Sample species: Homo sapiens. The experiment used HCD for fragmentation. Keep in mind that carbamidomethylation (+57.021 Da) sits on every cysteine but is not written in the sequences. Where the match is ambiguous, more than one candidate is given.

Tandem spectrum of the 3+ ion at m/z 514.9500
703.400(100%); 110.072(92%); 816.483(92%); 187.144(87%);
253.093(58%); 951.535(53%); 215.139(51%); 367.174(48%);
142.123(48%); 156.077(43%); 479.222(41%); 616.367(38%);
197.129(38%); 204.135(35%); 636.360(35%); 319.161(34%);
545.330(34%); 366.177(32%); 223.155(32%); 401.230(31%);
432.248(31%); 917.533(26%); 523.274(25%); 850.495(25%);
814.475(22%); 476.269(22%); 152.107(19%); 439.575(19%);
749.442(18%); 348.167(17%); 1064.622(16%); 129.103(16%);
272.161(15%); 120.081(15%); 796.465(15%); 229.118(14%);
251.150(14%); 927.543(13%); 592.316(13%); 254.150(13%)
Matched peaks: 156.077 y1+ +H; 367.174 y4+ +PGG; 523.274 y5+ +R; 636.360 y6+ +L; 749.442 y7+ +L; 850.495 y8+ +T; 951.535 y9+ +T; 476.269 y9++; 1064.622 y10+ +I; 401.230 y11+++ +H; 439.575 y12+++ +D; 479.222 b4+; 592.316 b5+ +I; 366.177 int. LDH; 110.072 imm(H)
Assignment: [+42.0106]-ALDHITTLLRPGGH, 99%
Monoisotopic mass: 1541.8314 Da | Mass error: -2.1 ppm | Bond coverage: 10 of 13 | Protein: Phenylethanolamine N-methyltransferase (PNMT, P11086) | Residues: 197-210 | Organism: Homo sapiens | Observed mass: 1541.828 Da | Stretches of unproven order: A1-L2, P11-G13